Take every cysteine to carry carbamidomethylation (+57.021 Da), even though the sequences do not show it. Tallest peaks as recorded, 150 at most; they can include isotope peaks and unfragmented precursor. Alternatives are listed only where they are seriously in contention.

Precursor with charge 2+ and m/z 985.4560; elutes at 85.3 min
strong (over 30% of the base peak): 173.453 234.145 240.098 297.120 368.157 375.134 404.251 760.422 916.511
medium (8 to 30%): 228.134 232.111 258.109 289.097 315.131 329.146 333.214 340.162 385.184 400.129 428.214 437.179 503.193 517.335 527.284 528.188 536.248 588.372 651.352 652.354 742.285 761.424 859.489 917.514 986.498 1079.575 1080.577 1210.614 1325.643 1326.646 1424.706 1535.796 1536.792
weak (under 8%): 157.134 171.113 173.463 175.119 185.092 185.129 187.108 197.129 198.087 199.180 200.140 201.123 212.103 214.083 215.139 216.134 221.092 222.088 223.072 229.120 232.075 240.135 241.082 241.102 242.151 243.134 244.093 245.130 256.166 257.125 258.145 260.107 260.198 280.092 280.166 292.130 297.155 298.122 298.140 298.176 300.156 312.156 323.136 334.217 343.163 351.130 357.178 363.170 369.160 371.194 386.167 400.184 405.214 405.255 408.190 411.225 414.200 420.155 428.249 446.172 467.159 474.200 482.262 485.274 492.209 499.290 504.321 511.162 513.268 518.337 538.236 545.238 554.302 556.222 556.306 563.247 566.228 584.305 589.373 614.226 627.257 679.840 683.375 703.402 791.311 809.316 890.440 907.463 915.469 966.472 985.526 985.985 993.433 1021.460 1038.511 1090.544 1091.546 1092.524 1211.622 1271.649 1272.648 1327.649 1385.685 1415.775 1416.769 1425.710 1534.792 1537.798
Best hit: EQGACVDMYGVGDAIAVSK
Confidence in the match: 99%
Mods: only the fixed ones
Calculated monoisotopic mass: 1968.8921 Da
Precursor error: +2.7 ppm
Matched intensity: 60%
Cleavages seen: 16 of 18
Protein: Nicotinate phosphoribosyltransferase (pncB, D5RBZ8)
Order not fixed by the main ion series: E1-Q2, S18-K19
Fragment annotation: 297.12 is b3-H2O; 404.25 is y4; 368.16 is b4-H2O; 234.15 is y2; 240.10 is b2-H2O; 916.51 is y10; 375.13 is int CVD; 760.42 is y8; 1325.64 is y13; 315.13 is b3; 588.37 is y6; 333.21 is y3; 1079.58 is y11; 1326.65 is y13 isotope; 289.10 is int GAC; 528.19 is b5-H2O; 917.51 is y10 isotope; 517.34 is y5; 1080.58 is y11 isotope; 258.11 is b2; 742.29 is b7-H2O; 232.11 is int CV-CO; 1210.61 is y12; 761.42 is y8 isotope; 1424.71 is y14; 859.49 is y9; 329.15 is int GVGD; 298.12 is b3-H2O isotope; 467.16 is int DMYG; 260.11 is int CV; 257.13 is int QGA; 241.08 is b2-NH3; 171.11 is int AV; 627.26 is b6-H2O; 256.17 is int AIA; 357.18 is int GDAI; 1211.62 is y12 isotope; 371.19 is int DAIA; 446.17 is int ACVD; 518.34 is y5 isotope; 185.13 is int AI; 1327.65 is y13 2nd isotope; 244.09 is int GDA; 216.13 is y2-H2O; 703.40 is y7; 221.09 is int YG; 187.11 is int VS; 386.17 is b4; 589.37 is y6 isotope; 405.26 is y4 isotope; 1425.71 is y14 isotope; 369.16 is b4-H2O isotope; 334.22 is y3 isotope; 232.08 is int AC; 258.15 is int AVS; 157.13 is int AI-CO; 240.14 is int AVS-H2O; 241.10 is b2-H2O isotope; 300.16 is int DAI; 343.16 is int VGDA

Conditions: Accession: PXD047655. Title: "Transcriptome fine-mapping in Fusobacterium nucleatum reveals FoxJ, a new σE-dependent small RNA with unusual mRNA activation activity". Sampled organism(s): Fusobacterium nucleatum subsp. nucleatum ATCC 23726. Recorded for this sample: strain: ATCC 23726; material: cells; genome: NZ_CP028109.1. Cleavage enzyme: trypsin. The peptide ions were fragmented by HCD; the mass spectrometer was Orbitrap Fusion.